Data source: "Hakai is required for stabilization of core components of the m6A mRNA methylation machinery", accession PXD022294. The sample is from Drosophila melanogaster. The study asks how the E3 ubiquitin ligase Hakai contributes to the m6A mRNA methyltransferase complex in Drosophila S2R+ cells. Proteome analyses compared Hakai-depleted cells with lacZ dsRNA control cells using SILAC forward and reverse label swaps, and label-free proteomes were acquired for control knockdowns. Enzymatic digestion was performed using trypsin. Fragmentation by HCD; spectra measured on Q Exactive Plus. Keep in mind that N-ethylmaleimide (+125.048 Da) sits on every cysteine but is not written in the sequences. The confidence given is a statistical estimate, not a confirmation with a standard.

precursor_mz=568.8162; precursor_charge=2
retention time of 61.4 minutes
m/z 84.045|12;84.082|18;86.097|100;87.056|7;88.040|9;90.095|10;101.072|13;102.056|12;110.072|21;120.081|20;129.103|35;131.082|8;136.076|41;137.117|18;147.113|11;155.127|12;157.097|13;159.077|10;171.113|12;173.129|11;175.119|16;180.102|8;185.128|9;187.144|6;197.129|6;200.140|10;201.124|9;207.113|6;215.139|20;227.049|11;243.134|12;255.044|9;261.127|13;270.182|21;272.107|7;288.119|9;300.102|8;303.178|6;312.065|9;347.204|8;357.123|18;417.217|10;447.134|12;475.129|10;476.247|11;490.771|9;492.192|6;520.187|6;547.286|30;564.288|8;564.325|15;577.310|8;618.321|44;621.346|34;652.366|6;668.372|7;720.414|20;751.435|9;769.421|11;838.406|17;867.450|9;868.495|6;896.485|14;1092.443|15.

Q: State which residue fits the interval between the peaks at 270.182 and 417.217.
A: The spacing of 147.035 matches methionine (M) with oxidation, whose residue mass is 147.035.

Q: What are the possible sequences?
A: GVLM(+15.99)VGPPGTGK(+8.01) - 99%

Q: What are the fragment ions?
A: 86.097 = immonium L/I; 129.103 = a2; 137.117 = y1-H2O; 155.127 = y1; 157.097 = b2; 270.182 = b3; 417.217 = b4; 490.771 = y10^2; 564.325 = y6; 621.346 = y7; 720.414 = y8; 867.450 = y9